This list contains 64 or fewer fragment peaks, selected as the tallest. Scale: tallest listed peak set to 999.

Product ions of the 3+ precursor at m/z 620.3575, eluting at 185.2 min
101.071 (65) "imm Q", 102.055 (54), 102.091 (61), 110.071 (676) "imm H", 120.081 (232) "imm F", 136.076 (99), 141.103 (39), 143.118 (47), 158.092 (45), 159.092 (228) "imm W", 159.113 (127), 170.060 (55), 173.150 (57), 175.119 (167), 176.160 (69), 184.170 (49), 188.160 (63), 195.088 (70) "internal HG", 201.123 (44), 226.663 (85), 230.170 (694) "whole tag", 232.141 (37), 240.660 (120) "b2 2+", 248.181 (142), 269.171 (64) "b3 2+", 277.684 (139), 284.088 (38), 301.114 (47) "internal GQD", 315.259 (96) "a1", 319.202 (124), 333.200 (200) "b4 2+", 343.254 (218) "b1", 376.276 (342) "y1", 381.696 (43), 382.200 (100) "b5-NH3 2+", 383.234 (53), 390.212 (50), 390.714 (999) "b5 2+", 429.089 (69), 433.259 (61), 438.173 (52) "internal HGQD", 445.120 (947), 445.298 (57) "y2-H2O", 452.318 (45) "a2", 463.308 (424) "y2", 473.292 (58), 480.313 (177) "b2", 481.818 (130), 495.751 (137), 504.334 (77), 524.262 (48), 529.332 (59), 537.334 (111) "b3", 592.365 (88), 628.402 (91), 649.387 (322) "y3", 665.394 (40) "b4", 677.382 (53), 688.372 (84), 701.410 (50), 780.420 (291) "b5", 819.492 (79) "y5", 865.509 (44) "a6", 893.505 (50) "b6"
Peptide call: [TMT6plex]-LHGQDLFGIWSK[TMT6plex]
Reliability: very high
Modifications: a TMT 6/10/11-plex tag on the N-terminus and a TMT 6/10/11-plex tag on K12 | Molecular formula: C82[13C]8H137N19[15N]2O21 | Theoretical neutral mass: 1858.0507 Da | Bond coverage: 10 of 11 | Taxon: Homo sapiens | Measured neutral mass: 1858.051 Da

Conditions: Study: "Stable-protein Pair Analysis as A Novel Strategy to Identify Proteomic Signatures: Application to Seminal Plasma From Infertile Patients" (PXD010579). Sample from Homo sapiens. Conditions of this sample: material: seminal plasma. Proteins were subjected to digestion with trypsin. Instrument: LTQ Orbitrap Velos (fragmentation by HCD).